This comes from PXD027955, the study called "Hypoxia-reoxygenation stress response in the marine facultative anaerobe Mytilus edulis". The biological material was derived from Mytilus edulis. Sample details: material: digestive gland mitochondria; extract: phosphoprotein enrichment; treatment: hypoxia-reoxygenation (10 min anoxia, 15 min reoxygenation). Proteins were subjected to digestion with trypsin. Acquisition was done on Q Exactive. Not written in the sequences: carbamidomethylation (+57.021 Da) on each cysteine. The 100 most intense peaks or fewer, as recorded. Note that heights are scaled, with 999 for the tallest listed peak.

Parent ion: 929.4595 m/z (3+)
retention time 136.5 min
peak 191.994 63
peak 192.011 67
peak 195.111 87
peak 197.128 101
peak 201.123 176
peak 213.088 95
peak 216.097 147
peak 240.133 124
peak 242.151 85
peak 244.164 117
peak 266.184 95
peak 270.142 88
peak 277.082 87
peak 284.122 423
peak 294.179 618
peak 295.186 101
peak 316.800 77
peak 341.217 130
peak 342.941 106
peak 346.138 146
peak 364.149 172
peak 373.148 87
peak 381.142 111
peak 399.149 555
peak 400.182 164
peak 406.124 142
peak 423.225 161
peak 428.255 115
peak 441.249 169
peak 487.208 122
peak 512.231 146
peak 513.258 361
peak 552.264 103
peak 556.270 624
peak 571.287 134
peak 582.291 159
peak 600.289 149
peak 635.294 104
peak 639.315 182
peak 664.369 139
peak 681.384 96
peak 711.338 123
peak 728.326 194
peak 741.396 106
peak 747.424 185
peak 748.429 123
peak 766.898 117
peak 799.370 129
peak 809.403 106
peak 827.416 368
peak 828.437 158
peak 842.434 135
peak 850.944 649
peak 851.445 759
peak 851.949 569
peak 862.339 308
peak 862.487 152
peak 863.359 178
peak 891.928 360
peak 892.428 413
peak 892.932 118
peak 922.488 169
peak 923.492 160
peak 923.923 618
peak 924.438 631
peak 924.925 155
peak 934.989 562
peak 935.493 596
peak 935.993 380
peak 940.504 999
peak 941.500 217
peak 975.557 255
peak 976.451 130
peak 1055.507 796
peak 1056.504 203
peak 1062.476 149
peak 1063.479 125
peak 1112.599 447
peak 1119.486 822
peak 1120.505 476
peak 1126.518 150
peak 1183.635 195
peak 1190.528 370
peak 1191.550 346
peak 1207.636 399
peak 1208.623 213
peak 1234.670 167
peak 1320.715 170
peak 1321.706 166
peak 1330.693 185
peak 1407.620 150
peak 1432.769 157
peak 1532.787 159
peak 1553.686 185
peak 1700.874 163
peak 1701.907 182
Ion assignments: 294.179 y2; 423.225 y3; 552.264 y4; 1062.476 y8; 1119.486 y9; 1190.528 y10; 1553.686 y13; 923.923 y16^2; 341.217 b3; 428.255 b4; 827.416 b8; 940.504 b9; 891.928 y16-CH4SO^2; 809.403 b8-H2O; 922.488 b9-H2O; 216.097 int AGS; 346.138 int FDT-H2O; 364.149 int FDT; 400.182 int QSPS; 406.124 int M(ox)EE; 441.249 int PPVF; 556.270 int PPVFD; 892.428 y16-CH4SO^2 iso1; 892.932 y16-CH4SO^2 iso2; 923.492 b9-H2O iso1; 941.500 b9 iso1; 1063.479 y8 iso1
Potential peptides:
1) VLQSPSSQLPPVFDTAGSLYM(ox)EEFK (prob. 90%)
Calculated mass: 2785.3520 Da
Error: +1.7 ppm
Bonds covered: 11 of 24
Precursor neutral mass: 2785.357 Da
Order taken from the database: V1-Q3, P5-Q8, P10-V12, F13-T15, S18-M21, F24-K25